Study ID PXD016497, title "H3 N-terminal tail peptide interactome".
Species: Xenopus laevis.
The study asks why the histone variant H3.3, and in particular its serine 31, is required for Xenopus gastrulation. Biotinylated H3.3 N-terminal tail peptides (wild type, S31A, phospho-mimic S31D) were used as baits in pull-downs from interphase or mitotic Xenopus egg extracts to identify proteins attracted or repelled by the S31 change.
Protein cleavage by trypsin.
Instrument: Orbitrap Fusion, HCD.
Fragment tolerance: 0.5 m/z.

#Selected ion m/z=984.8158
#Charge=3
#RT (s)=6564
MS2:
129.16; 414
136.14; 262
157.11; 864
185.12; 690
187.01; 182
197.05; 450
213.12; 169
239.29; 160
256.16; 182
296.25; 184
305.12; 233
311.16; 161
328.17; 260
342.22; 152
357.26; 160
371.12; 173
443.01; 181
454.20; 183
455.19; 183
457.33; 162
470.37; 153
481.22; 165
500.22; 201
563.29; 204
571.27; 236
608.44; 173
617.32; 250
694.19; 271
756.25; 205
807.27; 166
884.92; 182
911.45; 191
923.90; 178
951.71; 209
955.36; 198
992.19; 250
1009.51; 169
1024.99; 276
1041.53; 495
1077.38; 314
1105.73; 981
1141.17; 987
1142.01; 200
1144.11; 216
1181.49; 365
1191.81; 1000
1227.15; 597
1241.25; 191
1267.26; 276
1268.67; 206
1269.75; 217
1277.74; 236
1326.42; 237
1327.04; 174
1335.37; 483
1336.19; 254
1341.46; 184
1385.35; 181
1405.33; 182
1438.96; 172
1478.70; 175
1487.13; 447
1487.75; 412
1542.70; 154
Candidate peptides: {"ALVDTATAGASLLNLCEKGDAMIMEETGK": "almost certain, 99%"}
Modifications: none; Bond coverage: 16 of 28; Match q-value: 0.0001; Neutral mass: 2951.426 Da; Order not fixed by the main ion series: A1-L2, S11-L13, N14-K18, G19-D20, A21-M22, T27-K29
Assignments: 129.16 y1-H2O; 157.11 a2; 185.12 b2; 187.01 y2-NH3; 256.16 a3; 305.12 y3; 371.12 a4; 500.22 b5; 563.29 y5; 571.27 b6; 694.19 y6; 807.27 y7; 884.92 y16(2+); 1009.51 y9; 1041.53 y19(2+); 1077.38 y20(2+); 1105.73 y21(2+); 1141.17 y22(2+); 1181.49 y11; 1191.81 y23(2+); 1227.15 y24(2+); 1268.67 y25-H2O(2+); 1277.74 y25(2+); 1335.37 y26(2+)